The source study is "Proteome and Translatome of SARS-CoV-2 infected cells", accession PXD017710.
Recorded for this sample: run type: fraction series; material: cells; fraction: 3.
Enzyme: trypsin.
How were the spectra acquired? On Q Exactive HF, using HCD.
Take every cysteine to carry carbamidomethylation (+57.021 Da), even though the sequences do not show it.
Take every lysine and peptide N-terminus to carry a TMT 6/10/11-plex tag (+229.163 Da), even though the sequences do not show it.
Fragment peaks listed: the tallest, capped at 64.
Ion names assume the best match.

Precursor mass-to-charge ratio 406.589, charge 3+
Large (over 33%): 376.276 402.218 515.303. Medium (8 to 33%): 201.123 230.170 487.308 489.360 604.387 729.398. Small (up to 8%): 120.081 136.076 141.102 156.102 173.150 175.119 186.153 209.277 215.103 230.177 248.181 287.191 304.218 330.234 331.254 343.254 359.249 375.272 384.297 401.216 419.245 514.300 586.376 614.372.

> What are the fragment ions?
376.276 = y1, 489.360 = y2, 604.387 = y3, 287.191 = b1, 402.218 = b2, 515.303 = b3, 614.372 = b4, 729.398 = b5, 359.249 = y1-NH3, 586.376 = y3-H2O, 487.308 = a3, 215.103 = VD internal, 230.170 = whole tag

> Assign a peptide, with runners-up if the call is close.
GDIVDIK
Certainty: 0.99